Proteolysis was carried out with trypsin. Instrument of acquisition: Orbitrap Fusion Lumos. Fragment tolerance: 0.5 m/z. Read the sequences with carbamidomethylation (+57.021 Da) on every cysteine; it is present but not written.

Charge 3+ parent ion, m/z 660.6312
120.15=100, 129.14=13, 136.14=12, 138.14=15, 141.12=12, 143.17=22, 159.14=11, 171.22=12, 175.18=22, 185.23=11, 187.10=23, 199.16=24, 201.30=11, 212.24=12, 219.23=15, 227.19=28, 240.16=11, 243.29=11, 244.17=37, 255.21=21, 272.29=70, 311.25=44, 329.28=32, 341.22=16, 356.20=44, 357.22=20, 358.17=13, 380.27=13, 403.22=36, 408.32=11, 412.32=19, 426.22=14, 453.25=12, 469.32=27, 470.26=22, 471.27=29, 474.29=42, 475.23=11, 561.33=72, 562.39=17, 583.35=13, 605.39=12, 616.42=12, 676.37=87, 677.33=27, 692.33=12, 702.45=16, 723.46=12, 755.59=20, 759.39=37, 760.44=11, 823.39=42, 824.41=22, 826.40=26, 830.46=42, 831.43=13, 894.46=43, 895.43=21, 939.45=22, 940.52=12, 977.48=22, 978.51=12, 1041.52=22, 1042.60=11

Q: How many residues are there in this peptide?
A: 18 residues long.

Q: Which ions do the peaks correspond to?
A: 175.18: y1 +R | 272.29: y2 +P | 403.22: y3 +M | 474.29: y4 +A | 561.33: y5 +S | 676.37: y6 +D | 823.39: y7 +M[+15.9949] | 412.32: y7++ | 894.46: y8 +A | 1041.52: y9 +F | 755.59: y13++ | 187.10: b2 +AD | 244.17: b3 +G | 471.27: b5 +IN | 826.40: b8 +PEE | 939.45: b9 +L | 255.21: y2-NH3 | 453.25: b5-H2O | 159.14: a2 | 329.28: a4 | 120.15: imm(F) | 475.23: y4 isotope | 562.39: y5 isotope | 677.33: y6 isotope | 824.41: y7 isotope | 895.43: y8 isotope | 940.52: b9 isotope | 1042.60: y9 isotope

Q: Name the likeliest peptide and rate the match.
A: ADGINPEELFAM[+15.9949]DSAMPR (99%)

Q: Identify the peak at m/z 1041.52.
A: m/z 1041.52 represents y9, namely the last 9 residues (FAMDSAMPR), charge 1+.